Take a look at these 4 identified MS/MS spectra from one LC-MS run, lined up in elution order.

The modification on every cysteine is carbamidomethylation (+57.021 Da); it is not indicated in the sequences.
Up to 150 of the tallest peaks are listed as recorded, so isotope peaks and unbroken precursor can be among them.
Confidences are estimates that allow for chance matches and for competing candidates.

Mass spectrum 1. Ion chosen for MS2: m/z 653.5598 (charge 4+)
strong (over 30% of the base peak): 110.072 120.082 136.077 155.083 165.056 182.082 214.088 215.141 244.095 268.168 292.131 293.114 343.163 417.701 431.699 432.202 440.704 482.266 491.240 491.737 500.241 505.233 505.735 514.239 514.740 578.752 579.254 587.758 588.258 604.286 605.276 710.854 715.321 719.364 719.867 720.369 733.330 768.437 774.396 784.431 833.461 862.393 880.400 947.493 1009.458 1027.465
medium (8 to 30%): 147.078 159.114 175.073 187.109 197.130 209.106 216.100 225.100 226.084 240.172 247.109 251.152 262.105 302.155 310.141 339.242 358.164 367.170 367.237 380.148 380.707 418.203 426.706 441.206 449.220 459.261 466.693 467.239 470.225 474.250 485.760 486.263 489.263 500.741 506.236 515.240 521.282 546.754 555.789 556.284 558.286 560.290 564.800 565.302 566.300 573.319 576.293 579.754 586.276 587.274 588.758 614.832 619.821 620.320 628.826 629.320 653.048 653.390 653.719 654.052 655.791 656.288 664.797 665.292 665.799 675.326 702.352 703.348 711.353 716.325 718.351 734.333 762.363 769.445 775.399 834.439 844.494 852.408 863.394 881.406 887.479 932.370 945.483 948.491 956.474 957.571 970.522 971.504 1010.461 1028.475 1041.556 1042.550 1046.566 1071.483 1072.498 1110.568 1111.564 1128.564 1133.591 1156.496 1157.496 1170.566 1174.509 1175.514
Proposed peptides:
* ELSHHEFFM[Oxidation]PGLVDTHIHASQY, probability 99%
Peak annotations: 182.082 = y1, 310.141 = y2, 605.276 = y5, 718.351 = y6, 956.474 = y8, 1071.483 = y9, 1170.566 = y10, 719.364 = y13++, 604.286 = b5, 733.330 = b6, 367.170 = b6++, 880.400 = b7, 440.704 = b7++, 1027.465 = b8, 514.239 = b8++, 343.163 = b8+++, 1174.509 = b9, 587.758 = b9++, 664.797 = b11++, 586.276 = b15+++, 292.131 = y2-H2O, 293.114 = y2-NH3, 380.148 = y3-NH3, 470.225 = y8-NH3++, 710.854 = y13-NH3++, 449.220 = b4-H2O, 715.321 = b6-H2O, 358.164 = b6-H2O++, 862.393 = b7-H2O, 431.699 = b7-H2O++, 1009.458 = b8-H2O, 505.233 = b8-H2O++, 1156.496 = b9-H2O, 578.752 = b9-H2O++, 655.791 = b11-H2O++, 215.141 = a2, 576.293 = a5, 852.408 = a7, 155.083 = int. PG, 209.106 = int. HA, 216.100 = int. SQ, 225.100 = int. SH, 251.152 = int. HI, 268.168 = int. PGL, 367.237 = int. PGLV, 482.266 = int. PGLVD, 489.263 = int. THIH, 110.072 = imm. H, 120.082 = imm. F, 136.077 = imm. Y, 432.202 = b7-H2O++ M+1, 441.206 = b7++ M+1, 505.735 = b8-H2O++ M+1, 506.236 = b8-H2O++ M+2, 514.740 = b8++ M+1, 515.240 = b8++ M+2, 579.254 = b9-H2O++ M+1, 579.754 = b9-H2O++ M+2, 588.258 = b9++ M+1, 588.758 = b9++ M+2, 656.288 = b11-H2O++ M+1, 711.353 = y13-NH3++ M+1, 716.325 = b6-H2O M+1, 719.867 = y13++ M+1, 720.369 = y13++ M+2, 734.333 = b6 M+1, 863.394 = b7-H2O M+1, 881.406 = b7 M+1, 1010.461 = b8-H2O M+1, 1028.475 = b8 M+1, 1157.496 = b9-H2O M+1, 1175.514 = b9 M+1
Apparently also in the isolation window: RAVM[Oxidation]VSNILLINKVNEK (3+), giving 474.250 = b4, 573.319 = b5, 774.396 = b7, 844.494 = y7, 887.479 = b8

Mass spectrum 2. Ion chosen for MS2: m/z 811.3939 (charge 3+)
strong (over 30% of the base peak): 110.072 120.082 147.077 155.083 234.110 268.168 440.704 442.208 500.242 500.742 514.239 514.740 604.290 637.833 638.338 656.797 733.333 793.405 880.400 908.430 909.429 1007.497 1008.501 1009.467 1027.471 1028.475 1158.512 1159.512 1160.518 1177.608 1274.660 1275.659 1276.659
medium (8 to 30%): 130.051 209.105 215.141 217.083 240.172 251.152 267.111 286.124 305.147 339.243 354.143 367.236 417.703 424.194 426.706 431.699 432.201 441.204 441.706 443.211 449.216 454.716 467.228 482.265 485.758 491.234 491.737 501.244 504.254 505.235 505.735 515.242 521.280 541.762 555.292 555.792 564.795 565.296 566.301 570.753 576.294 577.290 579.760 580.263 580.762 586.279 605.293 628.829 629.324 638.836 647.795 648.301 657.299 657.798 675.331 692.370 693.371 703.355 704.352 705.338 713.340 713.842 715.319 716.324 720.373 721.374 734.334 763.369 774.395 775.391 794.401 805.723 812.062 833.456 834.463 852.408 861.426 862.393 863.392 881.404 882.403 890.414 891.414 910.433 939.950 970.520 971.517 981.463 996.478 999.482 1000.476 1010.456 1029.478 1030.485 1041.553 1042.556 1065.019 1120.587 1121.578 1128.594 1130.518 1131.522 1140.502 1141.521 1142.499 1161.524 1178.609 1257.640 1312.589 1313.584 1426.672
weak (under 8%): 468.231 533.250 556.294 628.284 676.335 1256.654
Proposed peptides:
* ELSHHEFFMPGLVDTHIHASQ, probability 99%
Peak annotations: 147.077 = y1, 234.110 = y2, 305.147 = y3, 442.208 = y4, 555.292 = y5, 793.405 = y7, 908.430 = y8, 454.716 = y8++, 1007.497 = y9, 504.254 = y9++, 1120.587 = y10, 1177.608 = y11, 1274.660 = y12, 637.833 = y12++, 703.355 = y13++, 467.228 = b4, 604.290 = b5, 733.333 = b6, 880.400 = b7, 440.704 = b7++, 1027.471 = b8, 514.239 = b8++, 1158.512 = b9, 579.760 = b9++, 628.284 = b10++, 1312.589 = b11, 656.797 = b11++, 713.340 = b12++, 130.051 = y1-NH3, 217.083 = y2-NH3, 424.194 = y4-H2O, 675.331 = y6-NH3, 890.414 = y8-H2O, 1256.654 = y12-H2O, 1257.640 = y12-NH3, 628.829 = y12-H2O++, 449.216 = b4-H2O, 586.279 = b5-H2O, 715.319 = b6-H2O, 862.393 = b7-H2O, 431.699 = b7-H2O++, 1009.467 = b8-H2O, 505.235 = b8-H2O++, 1140.502 = b9-H2O, 570.753 = b9-H2O++, 647.795 = b11-H2O++, 215.141 = a2, 576.294 = a5, 705.338 = a6, 852.408 = a7, 999.482 = a8, 1130.518 = a9, 805.723 = precursor-NH3+++, 155.083 = int. PG, 209.105 = int. HA, 251.152 = int. HI, 267.111 = int. HE, 268.168 = int. PGL, 286.124 = int. MPG, 354.143 = int. DTH, 367.236 = int. PGLV, 482.265 = int. PGLVD, 110.072 = imm. H, 120.082 = imm. F, 432.201 = b7-H2O++ M+1, 441.204 = b7++ M+1, 441.706 = b7++ M+2, 443.211 = y4 M+1, 468.231 = b4 M+1, 505.735 = b8-H2O++ M+1, 514.740 = b8++ M+1, 515.242 = b8++ M+2, 556.294 = y5 M+1, 580.263 = b9++ M+1, 580.762 = b9++ M+2, 605.293 = b5 M+1, 638.338 = y12++ M+1, 638.836 = y12++ M+2, 648.301 = b11-H2O++ M+1, 657.299 = b11++ M+1, 657.798 = b11++ M+2, 676.335 = y6-NH3 M+1, 713.842 = b12++ M+1, 716.324 = b6-H2O M+1, 734.334 = b6 M+1, 794.401 = y7 M+1, 863.392 = b7-H2O M+1, 881.404 = b7 M+1, 882.403 = b7 M+2, 891.414 = y8-H2O M+1, 909.429 = y8 M+1, 910.433 = y8 M+2, 1008.501 = y9 M+1, 1028.475 = b8 M+1, 1029.478 = b8 M+2, 1030.485 = b8 M+3, 1131.522 = a9 M+1, 1159.512 = b9 M+1, 1160.518 = b9 M+2, 1161.524 = b9 M+3, 1178.609 = y11 M+1, 1275.659 = y12 M+1, 1276.659 = y12 M+2, 1313.584 = b11 M+1

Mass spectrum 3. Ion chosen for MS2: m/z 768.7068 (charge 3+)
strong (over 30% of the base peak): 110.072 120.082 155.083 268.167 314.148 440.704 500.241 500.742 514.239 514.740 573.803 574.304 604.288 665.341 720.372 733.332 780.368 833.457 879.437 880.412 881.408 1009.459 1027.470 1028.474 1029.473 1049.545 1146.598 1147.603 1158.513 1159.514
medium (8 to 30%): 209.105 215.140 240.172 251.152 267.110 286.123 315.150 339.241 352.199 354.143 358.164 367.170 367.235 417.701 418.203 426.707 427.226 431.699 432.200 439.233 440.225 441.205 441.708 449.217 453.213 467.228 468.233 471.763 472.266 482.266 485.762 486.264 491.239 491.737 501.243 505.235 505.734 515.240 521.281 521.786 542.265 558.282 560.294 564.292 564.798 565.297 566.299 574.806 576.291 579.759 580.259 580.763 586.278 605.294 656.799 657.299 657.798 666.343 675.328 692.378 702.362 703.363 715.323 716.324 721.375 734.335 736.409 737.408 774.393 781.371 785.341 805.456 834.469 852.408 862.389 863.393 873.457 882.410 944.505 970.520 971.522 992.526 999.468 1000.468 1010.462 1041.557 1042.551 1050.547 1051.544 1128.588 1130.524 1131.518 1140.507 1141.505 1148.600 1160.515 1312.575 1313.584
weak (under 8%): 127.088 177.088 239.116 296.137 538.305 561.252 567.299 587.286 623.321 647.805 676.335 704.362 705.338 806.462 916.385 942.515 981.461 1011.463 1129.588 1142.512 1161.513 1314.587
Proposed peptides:
* ELSHHEFFMPGLVDTHIHAS, probability 99%
Peak annotations: 177.088 = y2, 314.148 = y3, 564.292 = y5, 665.341 = y6, 780.368 = y7, 879.437 = y8, 440.225 = y8++, 992.526 = y9, 1049.545 = y10, 1146.598 = y11, 573.803 = y11++, 467.228 = b4, 604.288 = b5, 733.332 = b6, 367.170 = b6++, 440.704 = b7++, 1027.470 = b8, 514.239 = b8++, 1158.513 = b9, 579.759 = b9++, 656.799 = b11++, 296.137 = y3-H2O, 1128.588 = y11-H2O, 449.217 = b4-H2O, 586.278 = b5-H2O, 715.323 = b6-H2O, 358.164 = b6-H2O++, 862.389 = b7-H2O, 431.699 = b7-H2O++, 1009.459 = b8-H2O, 505.235 = b8-H2O++, 1140.507 = b9-H2O, 215.140 = a2, 439.233 = a4, 576.291 = a5, 705.338 = a6, 999.468 = a8, 127.088 = int. PG-CO, 155.083 = int. PG, 209.105 = int. HA, 239.116 = int. TH, 251.152 = int. HI, 267.110 = int. HE, 268.167 = int. PGL, 286.123 = int. MPG, 352.199 = int. THI, 354.143 = int. DTH, 367.235 = int. PGLV, 453.213 = int. VDTH, 482.266 = int. PGLVD, 561.252 = int. HEFF, 110.072 = imm. H, 120.082 = imm. F, 315.150 = y3 M+1, 432.200 = b7-H2O++ M+1, 441.205 = b7++ M+1, 441.708 = b7++ M+2, 468.233 = b4 M+1, 505.734 = b8-H2O++ M+1, 514.740 = b8++ M+1, 515.240 = b8++ M+2, 574.304 = y11++ M+1, 574.806 = y11++ M+2, 580.259 = b9++ M+1, 580.763 = b9++ M+2, 587.286 = b5-H2O M+1, 605.294 = b5 M+1, 657.299 = b11++ M+1, 657.798 = b11++ M+2, 666.343 = y6 M+1, 716.324 = b6-H2O M+1, 734.335 = b6 M+1, 781.371 = y7 M+1, 863.393 = b7-H2O M+1, 1000.468 = a8 M+1, 1010.462 = b8-H2O M+1, 1011.463 = b8-H2O M+2, 1028.474 = b8 M+1, 1029.473 = b8 M+2, 1050.547 = y10 M+1, 1051.544 = y10 M+2, 1129.588 = y11-H2O M+1, 1141.505 = b9-H2O M+1, 1142.512 = b9-H2O M+2, 1147.603 = y11 M+1, 1148.600 = y11 M+2, 1159.514 = b9 M+1, 1160.515 = b9 M+2, 1161.513 = b9 M+3

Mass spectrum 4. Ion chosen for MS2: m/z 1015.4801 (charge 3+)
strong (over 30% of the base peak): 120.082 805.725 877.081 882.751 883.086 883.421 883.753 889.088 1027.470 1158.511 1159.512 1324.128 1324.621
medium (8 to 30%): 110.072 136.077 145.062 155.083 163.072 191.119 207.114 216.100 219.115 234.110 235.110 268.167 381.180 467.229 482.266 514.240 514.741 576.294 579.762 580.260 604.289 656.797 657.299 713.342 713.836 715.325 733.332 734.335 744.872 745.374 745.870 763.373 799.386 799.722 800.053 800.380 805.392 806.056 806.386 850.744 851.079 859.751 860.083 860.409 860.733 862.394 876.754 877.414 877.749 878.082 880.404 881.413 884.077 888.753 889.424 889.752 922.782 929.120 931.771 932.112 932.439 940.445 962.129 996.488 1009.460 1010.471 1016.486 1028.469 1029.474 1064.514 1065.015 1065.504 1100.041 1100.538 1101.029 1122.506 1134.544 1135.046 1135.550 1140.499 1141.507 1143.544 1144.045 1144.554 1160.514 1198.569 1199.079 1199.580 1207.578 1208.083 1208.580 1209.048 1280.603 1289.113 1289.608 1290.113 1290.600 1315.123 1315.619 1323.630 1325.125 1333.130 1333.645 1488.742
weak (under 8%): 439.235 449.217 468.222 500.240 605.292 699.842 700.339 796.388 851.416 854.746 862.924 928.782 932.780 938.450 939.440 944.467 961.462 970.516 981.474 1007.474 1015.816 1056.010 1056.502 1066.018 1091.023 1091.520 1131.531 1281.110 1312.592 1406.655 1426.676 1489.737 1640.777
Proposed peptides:
* ELSHHEFFMPGLVDTHIHASQYSFAGS, probability 99%
Peak annotations: 163.072 = y2, 234.110 = y3, 381.180 = y4, 1289.608 = y23++, 467.229 = b4, 604.289 = b5, 733.332 = b6, 880.404 = b7, 1027.470 = b8, 514.240 = b8++, 1158.511 = b9, 579.762 = b9++, 1312.592 = b11, 656.797 = b11++, 713.342 = b12++, 939.440 = b16++, 1064.514 = b18++, 1100.041 = b19++, 1143.544 = b20++, 1207.578 = b21++, 1289.113 = b22++, 145.062 = y2-H2O, 216.100 = y3-H2O, 449.217 = b4-H2O, 715.325 = b6-H2O, 862.394 = b7-H2O, 1140.499 = b9-H2O, 1134.544 = b20-H2O++, 1198.569 = b21-H2O++, 1199.079 = b21-NH3++, 1280.603 = b22-NH3++, 1323.630 = b23-H2O++, 439.235 = a4, 576.294 = a5, 155.083 = int. PG, 191.119 = int. FA-CO, 207.114 = int. SF-CO, 219.115 = int. FA, 235.110 = int. SF, 268.167 = int. PGL, 482.266 = int. PGLVD, 110.072 = imm. H, 120.082 = imm. F, 136.077 = imm. Y, 514.741 = b8++ M+1, 580.260 = b9++ M+1, 605.292 = b5 M+1, 657.299 = b11++ M+1, 734.335 = b6 M+1, 881.413 = b7 M+1, 1028.469 = b8 M+1, 1029.474 = b8 M+2, 1065.015 = b18++ M+1, 1100.538 = b19++ M+1, 1135.046 = b20-H2O++ M+1, 1135.550 = b20-H2O++ M+2, 1141.507 = b9-H2O M+1, 1144.045 = b20++ M+1, 1144.554 = b20++ M+2, 1159.512 = b9 M+1, 1160.514 = b9 M+2, 1199.580 = b21-NH3++ M+1, 1208.083 = b21++ M+1, 1208.580 = b21++ M+2, 1281.110 = b22-NH3++ M+1, 1290.113 = y23++ M+1, 1324.128 = b23-H2O++ M+1, 1324.621 = b23-H2O++ M+2, 1325.125 = b23-H2O++ M+3

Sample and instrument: Sample origin: Homo sapiens. Fragmented by HCD.